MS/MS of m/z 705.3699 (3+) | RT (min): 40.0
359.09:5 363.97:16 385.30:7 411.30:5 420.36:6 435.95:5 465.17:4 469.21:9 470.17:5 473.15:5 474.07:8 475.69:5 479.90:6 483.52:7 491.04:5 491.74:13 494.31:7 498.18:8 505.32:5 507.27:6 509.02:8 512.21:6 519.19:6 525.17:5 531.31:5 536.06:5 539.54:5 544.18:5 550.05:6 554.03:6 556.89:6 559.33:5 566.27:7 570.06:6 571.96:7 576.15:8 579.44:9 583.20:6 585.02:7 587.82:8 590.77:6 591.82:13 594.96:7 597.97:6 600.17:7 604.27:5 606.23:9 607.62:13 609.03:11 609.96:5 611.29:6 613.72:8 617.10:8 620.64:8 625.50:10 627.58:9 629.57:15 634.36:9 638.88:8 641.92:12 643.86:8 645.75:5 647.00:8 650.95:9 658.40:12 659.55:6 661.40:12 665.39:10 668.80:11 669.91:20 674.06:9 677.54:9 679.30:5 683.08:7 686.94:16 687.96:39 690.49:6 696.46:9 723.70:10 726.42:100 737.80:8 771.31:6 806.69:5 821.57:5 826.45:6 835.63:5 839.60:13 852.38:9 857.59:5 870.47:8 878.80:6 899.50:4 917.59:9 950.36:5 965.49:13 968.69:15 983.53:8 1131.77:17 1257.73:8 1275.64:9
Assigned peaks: none made
Peptide call: no reliable match

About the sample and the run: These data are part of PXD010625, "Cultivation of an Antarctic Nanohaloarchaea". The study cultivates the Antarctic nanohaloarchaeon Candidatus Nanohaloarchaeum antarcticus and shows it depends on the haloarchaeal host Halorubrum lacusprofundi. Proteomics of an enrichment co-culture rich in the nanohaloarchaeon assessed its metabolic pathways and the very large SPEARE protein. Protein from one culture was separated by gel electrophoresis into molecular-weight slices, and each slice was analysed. The sample: run type: fraction series; organism: Candidatus Nanohaloarchaeum antarcticus with Halorubrum lacusprofundi (enrichment co-culture); material: cells (whole cell protein extract); extract: SDS-PAGE gel slice, in-gel trypsin digest; fraction: gel slice 95-175 kDa. Enzyme used for proteolysis: trypsin. Spectrometer: Orbitrap Fusion Lumos. Fragments were measured at unit resolution, so match them within 0.5 m/z.